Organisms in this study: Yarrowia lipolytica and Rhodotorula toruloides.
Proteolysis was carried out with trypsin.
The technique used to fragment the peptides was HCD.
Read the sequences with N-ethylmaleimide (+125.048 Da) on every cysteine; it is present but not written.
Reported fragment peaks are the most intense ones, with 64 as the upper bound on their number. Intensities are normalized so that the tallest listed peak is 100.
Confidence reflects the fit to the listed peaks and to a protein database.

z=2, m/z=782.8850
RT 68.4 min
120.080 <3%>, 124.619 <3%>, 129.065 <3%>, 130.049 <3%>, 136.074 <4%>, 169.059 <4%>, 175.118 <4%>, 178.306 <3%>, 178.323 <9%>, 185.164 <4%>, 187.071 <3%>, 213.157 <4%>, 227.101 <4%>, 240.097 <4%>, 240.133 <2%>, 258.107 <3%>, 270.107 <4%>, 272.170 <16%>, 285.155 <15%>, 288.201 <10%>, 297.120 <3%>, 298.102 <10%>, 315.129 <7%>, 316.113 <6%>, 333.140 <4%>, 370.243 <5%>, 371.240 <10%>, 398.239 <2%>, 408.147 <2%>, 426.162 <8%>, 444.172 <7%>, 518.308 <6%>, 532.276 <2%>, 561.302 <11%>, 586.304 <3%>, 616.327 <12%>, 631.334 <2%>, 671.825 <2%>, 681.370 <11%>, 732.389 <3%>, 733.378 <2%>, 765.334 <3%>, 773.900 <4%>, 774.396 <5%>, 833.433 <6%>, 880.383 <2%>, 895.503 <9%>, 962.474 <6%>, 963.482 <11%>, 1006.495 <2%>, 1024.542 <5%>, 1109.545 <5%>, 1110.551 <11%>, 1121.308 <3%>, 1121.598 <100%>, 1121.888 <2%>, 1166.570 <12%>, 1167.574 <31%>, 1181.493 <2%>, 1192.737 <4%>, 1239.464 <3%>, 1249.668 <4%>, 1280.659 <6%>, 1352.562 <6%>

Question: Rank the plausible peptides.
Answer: EGEQPELTYFVPR
Reliability: 0.99
Not ruled out: none

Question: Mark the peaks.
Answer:
ion	m/z
y(1)	175.118
y(2)	272.170
y(3)	371.240
y(4)	518.308
y(5)	681.370
y(7)	895.503
y(8)	1024.542
y(9)	1121.598
y(9)++	561.302
b(2)	187.071
b(3)	316.113
b(4)	444.172
y(10)-H2O++	616.327
b(2)-H2O	169.059
b(3)-H2O	298.102
b(4)-H2O	426.162
b(7)-H2O	765.334
internal-PE	227.101
internal-EQ-H2O	240.097
internal-EQ	258.107
internal-GEQ-H2O	297.120
internal-GEQ	315.129
imm F	120.080
imm Y	136.074

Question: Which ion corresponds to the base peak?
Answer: The peak at m/z 1121.598 comes from y(9), that is, the last 9 residues (PELTYFVPR), charge 1+.

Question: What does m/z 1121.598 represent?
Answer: m/z 1121.598 is assigned as y(9), that is, the last 9 residues (PELTYFVPR), charge 1+.

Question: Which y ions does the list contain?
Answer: y1, y2, y3, y4, y5, y7, y8 and y9.